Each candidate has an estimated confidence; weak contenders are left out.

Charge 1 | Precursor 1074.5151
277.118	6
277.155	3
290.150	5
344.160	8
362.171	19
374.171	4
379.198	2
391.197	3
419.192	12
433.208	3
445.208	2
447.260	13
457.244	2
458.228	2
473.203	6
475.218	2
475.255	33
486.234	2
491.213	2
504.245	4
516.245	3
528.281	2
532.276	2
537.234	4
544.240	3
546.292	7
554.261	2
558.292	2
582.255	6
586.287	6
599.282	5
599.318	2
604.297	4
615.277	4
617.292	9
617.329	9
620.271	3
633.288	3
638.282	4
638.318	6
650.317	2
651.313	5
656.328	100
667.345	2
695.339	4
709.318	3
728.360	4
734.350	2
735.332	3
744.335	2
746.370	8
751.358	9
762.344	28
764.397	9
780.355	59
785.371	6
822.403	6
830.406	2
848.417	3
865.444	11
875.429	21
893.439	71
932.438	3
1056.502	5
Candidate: AAFEPTYIY
ID confidence: 0.99
Calculated mass: 1073.5070 Da | Backbone bonds with an ion: 7 of 8 | Protein match: Ubiquitin carboxyl-terminal hydrolase 10 (USP10, Q14694) | Protein's organism: Homo sapiens | Measured neutral mass: 1073.508 Da | Order taken from the database: none
Matched peaks:
277.118	6 int FE
277.155	3 y2-H2O
290.150	5 b3
344.160	8 int PTY-H2O
362.171	19 int PTY
374.171	4 int FEP
379.198	2 n/a
391.197	3 a4
419.192	12 b4
433.208	3 n/a
445.208	2 int AFEP
447.260	13 n/a
457.244	2 n/a
458.228	2 y3
473.203	6 n/a
475.218	2 int FEPT
475.255	33 int PTYI
486.234	2 n/a
491.213	2 int EPTY
504.245	4 n/a
516.245	3 b5
528.281	2 n/a
532.276	2 n/a
537.234	4 n/a
544.240	3 n/a
546.292	7 n/a
554.261	2 n/a
558.292	2 n/a
582.255	6 n/a
586.287	6 n/a
599.282	5 b6-H2O
599.318	2 n/a
604.297	4 n/a
615.277	4 n/a
617.292	9 b6
617.329	9 n/a
620.271	3 n/a
633.288	3 n/a
638.282	4 n/a
638.318	6 y5-H2O
650.317	2 n/a
651.313	5 n/a
656.328	100 y5
667.345	2 n/a
695.339	4 n/a
709.318	3 n/a
728.360	4 n/a
734.350	2 n/a
735.332	3 n/a
744.335	2 n/a
746.370	8 n/a
751.358	9 n/a
762.344	28 b7-H2O
764.397	9 n/a
780.355	59 b7
785.371	6 y6
822.403	6 n/a
830.406	2 n/a
848.417	3 n/a
865.444	11 a8
875.429	21 b8-H2O
893.439	71 b8
932.438	3 y7
1056.502	5 p-H2O

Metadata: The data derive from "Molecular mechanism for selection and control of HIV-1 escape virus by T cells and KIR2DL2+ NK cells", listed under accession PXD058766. Species in the dataset: Homo sapiens and Human immunodeficiency virus 1. Recorded for this sample: strain: CD4.221-C*12:02; material: B lymphoblastoid cells; treatment: HIV-1 NL4-3 PolV472A infection; genotype: virus Pol V472A mutant; time: 3 days post infection; extract: HLA class I peptides (W6/32 immunoprecipitation); fraction: odd fraction pool. The peptides were not produced by a protease digestion step. Instrument for these spectra: Q Exactive HF.